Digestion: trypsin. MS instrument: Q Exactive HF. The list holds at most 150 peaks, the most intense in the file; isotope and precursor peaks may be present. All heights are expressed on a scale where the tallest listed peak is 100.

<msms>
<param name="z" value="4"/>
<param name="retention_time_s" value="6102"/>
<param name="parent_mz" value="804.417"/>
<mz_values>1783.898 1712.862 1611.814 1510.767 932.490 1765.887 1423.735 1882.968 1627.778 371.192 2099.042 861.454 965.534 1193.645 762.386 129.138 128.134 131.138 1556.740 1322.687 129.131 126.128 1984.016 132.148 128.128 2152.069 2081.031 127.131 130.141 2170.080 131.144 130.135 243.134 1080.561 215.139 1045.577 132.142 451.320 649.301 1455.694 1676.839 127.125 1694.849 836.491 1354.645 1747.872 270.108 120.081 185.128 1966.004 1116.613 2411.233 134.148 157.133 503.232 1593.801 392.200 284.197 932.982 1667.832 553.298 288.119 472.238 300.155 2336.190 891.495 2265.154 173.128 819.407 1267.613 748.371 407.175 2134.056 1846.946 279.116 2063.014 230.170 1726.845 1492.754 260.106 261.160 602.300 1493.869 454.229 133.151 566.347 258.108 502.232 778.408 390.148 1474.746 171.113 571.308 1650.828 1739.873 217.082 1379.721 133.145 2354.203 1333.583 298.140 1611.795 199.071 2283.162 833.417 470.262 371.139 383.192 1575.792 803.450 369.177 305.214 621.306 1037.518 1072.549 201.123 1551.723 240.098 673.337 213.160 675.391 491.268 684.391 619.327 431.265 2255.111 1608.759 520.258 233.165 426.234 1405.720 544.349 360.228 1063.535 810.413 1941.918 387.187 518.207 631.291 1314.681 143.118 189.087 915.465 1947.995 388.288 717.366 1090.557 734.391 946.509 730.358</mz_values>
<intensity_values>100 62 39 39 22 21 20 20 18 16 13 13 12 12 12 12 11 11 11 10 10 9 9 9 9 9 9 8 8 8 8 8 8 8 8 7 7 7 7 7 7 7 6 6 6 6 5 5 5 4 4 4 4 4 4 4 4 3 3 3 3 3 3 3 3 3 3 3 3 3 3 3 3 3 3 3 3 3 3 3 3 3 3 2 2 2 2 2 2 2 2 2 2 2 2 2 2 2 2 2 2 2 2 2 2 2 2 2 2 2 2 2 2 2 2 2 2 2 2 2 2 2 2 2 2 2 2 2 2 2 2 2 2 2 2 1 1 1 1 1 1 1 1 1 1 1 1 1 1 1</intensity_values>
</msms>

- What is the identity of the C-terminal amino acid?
  K, lysine.

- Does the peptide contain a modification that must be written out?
  Yes, the peptide carries a TMTpro tag on K26.

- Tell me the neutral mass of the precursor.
  Using (m/z − 1.00728) × 4, the mass is 3213.639 Da.

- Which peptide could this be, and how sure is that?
    LEQMFLVALADTVATTSTELDENRDK(tmtpro) - secure

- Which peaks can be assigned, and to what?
  120.081 -> imm(F) | 126.128 -> tag reporter | 127.125 -> tag reporter | 127.131 -> tag reporter | 128.128 -> tag reporter | 128.134 -> tag reporter | 129.131 -> tag reporter | 129.138 -> tag reporter | 130.135 -> tag reporter | 130.141 -> tag reporter | 131.138 -> tag reporter | 131.144 -> tag reporter | 132.142 -> tag reporter | 132.148 -> tag reporter | 133.145 -> tag reporter | 133.151 -> tag reporter | 134.148 -> tag reporter | 143.118 -> internal VA-28 | 157.133 -> internal AL-28 | 171.113 -> internal VA | 173.128 -> internal TV-28 | 185.128 -> internal AL | 189.087 -> internal TS | 199.071 -> internal DT-18 | 201.123 -> internal TV | 213.160 -> internal LV | 215.139 -> a2 | 217.082 -> internal DT | 233.165 -> internal FL-28 | 240.098 -> internal EQ-18 | 243.134 -> b2 | 258.108 -> internal EQ | 260.106 -> internal QM | 261.160 -> internal FL | 270.108 -> internal ADT-18 | 279.116 -> internal MF | 284.197 -> internal LVA | 288.119 -> internal ADT | 300.155 -> internal LAD | 305.214 -> whole tag | 360.228 -> internal FLV | 371.192 -> b3 | 387.187 -> internal ADTV | 392.200 -> internal MFL | 407.175 -> internal QMF | 431.265 -> internal FLVA | 451.320 -> y1 | 491.268 -> internal MFLV | 502.232 -> b4 | 520.258 -> internal QMFL | 566.347 -> y2 | 621.306 -> a5 | 631.291 -> b5-18 | 649.301 -> b5 | 734.391 -> a6 | 762.386 -> b6 | 836.491 -> y4 | 861.454 -> b7 | 915.465 -> b8-17 | 932.490 -> b8 | 965.534 -> y5 | 1045.577 -> b9 | 1063.535 -> y6-17 | 1080.561 -> y6 | 1116.613 -> b10 | 1193.645 -> y7 | 1314.681 -> b12-18 | 1322.687 -> y8 | 1405.720 -> y9-18 | 1423.735 -> y9 | 1492.754 -> y10-18 | 1510.767 -> y10 | 1593.801 -> y11-18 | 1611.814 -> y11 | 1694.849 -> y12-18 | 1712.862 -> y12 | 1765.887 -> y13-18 | 1783.898 -> y13 | 1882.968 -> y14 | 1966.004 -> y15-18 | 1984.016 -> y15 | 2081.031 -> y16-18 | 2099.042 -> y16 | 2152.069 -> y17-18 | 2170.080 -> y17 | 2265.154 -> y18-18 | 2283.162 -> y18 | 2336.190 -> y19-18 | 2354.203 -> y19

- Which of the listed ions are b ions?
  b2, b3, b4, b5, b6, b7, b8, b9 and b10.

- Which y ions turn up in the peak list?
  y1, y2, y4, y5, y6, y7, y8, y9, y10, y11, y12, y13, y14, y15, y16, y17, y18 and y19.